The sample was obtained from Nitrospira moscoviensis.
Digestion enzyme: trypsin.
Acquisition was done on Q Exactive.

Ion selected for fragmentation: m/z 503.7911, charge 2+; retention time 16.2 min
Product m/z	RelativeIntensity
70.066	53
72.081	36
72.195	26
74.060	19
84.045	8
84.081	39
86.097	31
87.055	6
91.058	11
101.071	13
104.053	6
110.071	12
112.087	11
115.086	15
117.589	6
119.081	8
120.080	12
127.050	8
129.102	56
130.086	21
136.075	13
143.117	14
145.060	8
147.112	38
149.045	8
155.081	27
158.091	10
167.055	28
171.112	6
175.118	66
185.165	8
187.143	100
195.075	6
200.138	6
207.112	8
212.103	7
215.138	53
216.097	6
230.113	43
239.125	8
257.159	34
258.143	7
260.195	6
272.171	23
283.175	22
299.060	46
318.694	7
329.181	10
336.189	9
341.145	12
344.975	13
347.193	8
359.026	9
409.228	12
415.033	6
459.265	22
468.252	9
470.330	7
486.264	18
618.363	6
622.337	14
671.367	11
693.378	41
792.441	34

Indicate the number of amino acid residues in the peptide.
Residue count: 9.

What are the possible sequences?
TLVANVHPR
Est. probability: 99%

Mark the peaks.
y1 +R 175.118, y2 +P 272.171, y3 +H 409.228, y5 +NV 622.337, y6 +A 693.378, y6^2+ 347.193, y7 +V 792.441, b2 +TL 215.138, y1-NH3 158.091, a1 74.060, a2 187.143, int VA-CO 143.117, int VA 171.112, immonium P 70.066, immonium V 72.081, immonium L/I 86.097, immonium N 87.055, immonium H 110.071, immonium R-NH3 112.087